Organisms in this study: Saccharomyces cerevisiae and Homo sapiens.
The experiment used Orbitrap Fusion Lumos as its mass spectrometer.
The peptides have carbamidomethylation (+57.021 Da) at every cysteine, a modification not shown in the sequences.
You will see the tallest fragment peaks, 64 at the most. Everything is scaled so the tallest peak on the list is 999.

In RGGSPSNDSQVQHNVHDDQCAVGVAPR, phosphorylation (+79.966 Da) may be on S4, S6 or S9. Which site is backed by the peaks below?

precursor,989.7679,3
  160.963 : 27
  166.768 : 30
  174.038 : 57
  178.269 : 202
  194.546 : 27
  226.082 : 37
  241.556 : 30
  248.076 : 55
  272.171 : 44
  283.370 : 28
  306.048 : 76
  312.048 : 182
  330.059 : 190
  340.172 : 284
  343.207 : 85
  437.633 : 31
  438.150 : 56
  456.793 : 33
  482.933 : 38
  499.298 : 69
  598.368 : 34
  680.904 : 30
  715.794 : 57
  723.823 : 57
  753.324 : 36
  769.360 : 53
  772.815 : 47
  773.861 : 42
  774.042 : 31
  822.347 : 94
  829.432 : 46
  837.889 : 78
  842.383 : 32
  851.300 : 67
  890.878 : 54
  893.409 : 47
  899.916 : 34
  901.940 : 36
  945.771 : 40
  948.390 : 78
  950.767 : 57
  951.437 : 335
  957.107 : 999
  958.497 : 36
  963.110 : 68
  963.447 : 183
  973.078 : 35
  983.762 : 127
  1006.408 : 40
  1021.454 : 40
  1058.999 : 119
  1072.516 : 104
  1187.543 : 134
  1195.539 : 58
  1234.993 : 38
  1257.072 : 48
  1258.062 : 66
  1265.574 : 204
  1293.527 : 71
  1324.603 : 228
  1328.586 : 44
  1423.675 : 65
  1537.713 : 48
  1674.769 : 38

S4 carries the modification: RGGS[+79.9663]PSNDSQVQHNVHDDQCAVGVAPR. S4, not S6, is consistent with b_4 at 438.150 and y_23++ at 1265.574. Localization to S4 is in line with b_8 at 851.300, y_19++ at 1058.999 and y_23++ at 1265.574; localization to S9 is not.

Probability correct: 98%
Peak identities:
  272.17 y_2
  343.21 y_3
  499.30 y_5
  598.37 y_6
  829.43 y_8
  1072.52 y_10
  1187.54 y_11
  1324.60 y_12
  1423.68 y_13
  1537.71 y_14
  769.36 y_14++
  1674.77 y_15
  837.89 y_15++
  1059.00 y_19++
  1265.57 y_23++
  438.15 b_4
  851.30 b_8
  1293.53 b_12
  715.79 b_13++
  772.82 b_14++
  822.35 b_15++
  890.88 b_16++
  948.39 b_17++
  1234.99 b_22++
  893.41 y_16-NH3++
  1257.07 y_23-NH3++
  1328.59 y_25-H3PO4++
  340.17 b_4-H3PO4
  753.32 b_8-H3PO4
  1195.54 b_12-H3PO4
  723.82 b_14-H3PO4++
  957.11 precursor-H3PO4+++
  983.76 precursor-H2O+++